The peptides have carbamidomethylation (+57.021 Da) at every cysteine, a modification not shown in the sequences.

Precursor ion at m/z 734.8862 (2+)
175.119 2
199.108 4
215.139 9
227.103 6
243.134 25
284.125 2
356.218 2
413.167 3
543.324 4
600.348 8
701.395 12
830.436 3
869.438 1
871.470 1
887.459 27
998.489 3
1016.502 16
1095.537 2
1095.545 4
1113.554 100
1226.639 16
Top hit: LELPEGETGPSAIR
Est. probability: 0.99
Elemental formula: C63H105N17O23 | Theoretical neutral mass: 1467.7569 Da | Explained intensity: 98% | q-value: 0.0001 | Observed mass: 1467.758 Da
Matched peaks:
175.12,y1
199.11,int. PE-CO
215.14,a2
227.10,int. PE
243.13,b2
284.13,int. PEG
356.22,b3
413.17,int. PEGE
543.32,y5
600.35,y6
701.40,y7
830.44,y8
887.46,y9
998.49,y10-H2O
1016.50,y10
1095.55,y11-H2O
1113.55,y11
1226.64,y12

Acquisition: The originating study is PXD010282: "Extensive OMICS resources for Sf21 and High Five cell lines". Species in the dataset: Spodoptera frugiperda and Trichoplusia ni. Sample details: strain: High Five; material: cells; extract: tryptic peptides, high pH reversed-phase prefractionated; method: MaxQuant Andromeda peak list, HCD FTMS. Proteolytic enzyme: trypsin. Note that fragments of known charge are reported as if singly charged.